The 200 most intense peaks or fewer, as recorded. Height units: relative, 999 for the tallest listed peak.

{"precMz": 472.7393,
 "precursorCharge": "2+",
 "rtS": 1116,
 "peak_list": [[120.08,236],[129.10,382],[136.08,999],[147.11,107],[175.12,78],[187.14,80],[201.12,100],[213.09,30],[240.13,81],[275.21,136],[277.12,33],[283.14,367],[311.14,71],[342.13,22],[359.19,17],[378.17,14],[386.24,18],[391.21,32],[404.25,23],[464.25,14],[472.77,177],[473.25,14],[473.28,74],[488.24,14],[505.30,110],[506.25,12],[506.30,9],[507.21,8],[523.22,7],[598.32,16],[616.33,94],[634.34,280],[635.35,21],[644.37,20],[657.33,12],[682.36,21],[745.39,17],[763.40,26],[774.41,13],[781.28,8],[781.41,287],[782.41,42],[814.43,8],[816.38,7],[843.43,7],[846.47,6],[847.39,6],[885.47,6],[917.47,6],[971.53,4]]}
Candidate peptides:
1. YFETEKK (0.99)
Molecular formula: C44H65N9O14; Theoretical neutral mass: 943.4651 Da; Precursor error: -1.1 ppm; Share of listed intensity explained: 79%; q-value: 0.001; Source protein: Eukaryotic peptide chain release factor GTP-binding subunit ERF3A (GSPT1, P15170); Protein positions: 146-152; Protein's organism: Homo sapiens; Peptide ends: one end was not made by the enzyme; Order not shown by the fragments: none
Labelled peaks:
120.08 → imm. F
129.10 → y1-H2O
136.08 → imm. Y
147.11 → y1
275.21 → y2
277.12 → int FE
283.14 → a2
311.14 → b2
359.19 → int TEK
378.17 → int FET
386.24 → y3-H2O
391.21 → y6++
404.25 → y3
505.30 → y4
506.30 → y4 isotope
507.21 → int FETE
523.22 → b4-H2O
616.33 → y5-H2O
634.34 → y5
763.40 → y6-H2O
781.41 → y6
782.41 → y6 isotope

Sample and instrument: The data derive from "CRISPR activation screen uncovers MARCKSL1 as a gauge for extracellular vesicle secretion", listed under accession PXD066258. Derived from Homo sapiens. TurboID streptavidin pull-down gel bands; reduction, alkylation, in-gel trypsin digestion. Digested with trypsin. Fragmented using HCD.